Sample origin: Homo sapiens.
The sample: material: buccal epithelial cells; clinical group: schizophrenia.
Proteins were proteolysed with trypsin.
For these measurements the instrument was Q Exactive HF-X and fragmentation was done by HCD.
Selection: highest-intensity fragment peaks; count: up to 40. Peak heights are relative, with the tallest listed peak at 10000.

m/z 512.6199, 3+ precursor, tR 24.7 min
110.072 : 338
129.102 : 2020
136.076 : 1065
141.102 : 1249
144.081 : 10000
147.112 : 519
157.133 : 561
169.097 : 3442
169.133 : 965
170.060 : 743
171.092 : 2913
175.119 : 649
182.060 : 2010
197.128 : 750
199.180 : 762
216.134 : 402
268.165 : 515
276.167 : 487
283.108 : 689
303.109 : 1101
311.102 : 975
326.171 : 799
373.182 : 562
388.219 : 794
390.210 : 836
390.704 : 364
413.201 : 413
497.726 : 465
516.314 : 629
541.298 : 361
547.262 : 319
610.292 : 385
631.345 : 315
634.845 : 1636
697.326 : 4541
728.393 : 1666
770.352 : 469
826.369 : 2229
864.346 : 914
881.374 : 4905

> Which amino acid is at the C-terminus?
Residue: lysine (K).

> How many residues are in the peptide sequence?
Residue count: 15.

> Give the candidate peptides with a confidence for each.
* PAVPVESKPDKPSGK (prob. 99%)

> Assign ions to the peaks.
129.102: y(1)-H2O+, 141.102: a(2)+, 147.112: y(1)+, 169.097: b(2)+, 268.165: b(3)+, 388.219: y(4)+, 516.314: y(5)+, 631.345: y(6)+, 634.845: y(12)++, 728.393: y(7)+

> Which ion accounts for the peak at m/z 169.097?
The ion b(2)+ accounts for m/z 169.097: the first 2 residues (PA), charge 1+.

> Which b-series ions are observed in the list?
b2 and b3.

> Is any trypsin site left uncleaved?
No missed sites.

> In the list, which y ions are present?
y1, y4, y5, y6, y7 and y12.